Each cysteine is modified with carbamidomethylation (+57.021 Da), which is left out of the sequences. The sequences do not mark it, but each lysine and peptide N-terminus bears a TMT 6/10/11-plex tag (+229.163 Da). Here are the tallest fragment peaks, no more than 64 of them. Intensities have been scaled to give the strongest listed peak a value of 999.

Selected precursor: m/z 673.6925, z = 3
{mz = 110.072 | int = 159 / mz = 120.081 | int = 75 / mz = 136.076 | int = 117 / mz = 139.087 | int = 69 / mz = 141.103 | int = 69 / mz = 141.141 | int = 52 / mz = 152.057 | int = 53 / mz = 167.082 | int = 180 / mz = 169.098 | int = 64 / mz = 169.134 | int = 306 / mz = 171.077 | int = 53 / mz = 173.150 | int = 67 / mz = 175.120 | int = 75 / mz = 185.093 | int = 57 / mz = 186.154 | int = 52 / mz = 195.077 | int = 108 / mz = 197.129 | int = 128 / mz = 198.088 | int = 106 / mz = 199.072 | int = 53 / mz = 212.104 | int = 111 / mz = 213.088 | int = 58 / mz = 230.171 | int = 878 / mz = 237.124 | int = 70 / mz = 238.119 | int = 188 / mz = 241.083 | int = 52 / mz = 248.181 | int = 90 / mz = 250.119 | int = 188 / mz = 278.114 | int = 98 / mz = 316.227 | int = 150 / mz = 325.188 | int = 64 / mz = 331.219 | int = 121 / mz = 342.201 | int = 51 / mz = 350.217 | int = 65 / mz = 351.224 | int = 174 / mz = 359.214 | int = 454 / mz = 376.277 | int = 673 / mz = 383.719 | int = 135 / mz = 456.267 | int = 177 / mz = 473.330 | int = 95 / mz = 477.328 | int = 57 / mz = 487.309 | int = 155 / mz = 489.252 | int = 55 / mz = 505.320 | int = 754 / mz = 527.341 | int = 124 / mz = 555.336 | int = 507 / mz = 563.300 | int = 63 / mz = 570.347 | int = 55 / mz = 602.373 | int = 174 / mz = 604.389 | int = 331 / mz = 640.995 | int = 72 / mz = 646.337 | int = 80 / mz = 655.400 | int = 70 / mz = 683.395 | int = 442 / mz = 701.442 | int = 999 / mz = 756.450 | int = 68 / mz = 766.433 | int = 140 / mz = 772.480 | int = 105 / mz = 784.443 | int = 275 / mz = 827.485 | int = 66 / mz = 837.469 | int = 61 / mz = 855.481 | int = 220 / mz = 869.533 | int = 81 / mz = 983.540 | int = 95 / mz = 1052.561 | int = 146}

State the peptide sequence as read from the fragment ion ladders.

The precursor ion at m/z 673.6925 carries charge 3+, so its neutral mass is 2018.056 Da.

y ions read from the C-terminal end; the starting point is water plus a proton (19.018):
y1 376.277: +357.259 = K(+229.16)
y2 505.320: +129.043 = E
y3 604.389: +99.069 = V
y4 701.442: +97.053 = P
y5 772.480: +71.038 = A
y6 869.533: +97.053 = P
From: last y ion; to: whole peptide (MH+); difference: 1149.53 = a stretch that the mass alone does not identify

The b ions, taken from the N-terminus, build up from a proton (1.007):
b1 359.214: +358.207 = E with the terminal +229.16
b2 456.267: +97.053 = P
b3 555.336: +99.069 = V
b4 683.395: +128.059 = Q
b5 784.443: +101.048 = T
b6 855.481: +71.038 = A
b7 983.540: +128.059 = Q

The complement of y 869.533 lies 167.00 from b 983.540: S(+79.97)

Matched to EPVQTAQS[+79.9663]PAPVEK, 2018.049 Da calc.

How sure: 99%
What each peak is: 701.442 = y4; 230.171 = intact tag; 505.320 = y2; 376.277 = y1; 555.336 = b3; 359.214 = b1; 683.395 = b4; 604.389 = y3; 169.134 = int. PV-CO; 784.443 = b5; 855.481 = b6; 456.267 = b2; 351.224 = y4²⁺; 487.309 = y2-H2O; 1052.561 = b8-H3PO4; 766.433 = b5-H2O; 197.129 = int. PV; 527.341 = a3; 331.219 = a1; 772.480 = y5; 983.540 = b7; 869.533 = y6; 655.400 = a4; 141.103 = int. PA-CO; 756.450 = a5; 827.485 = a6; 325.188 = int. PVQ; 169.098 = int. PA; 837.469 = b6-H2O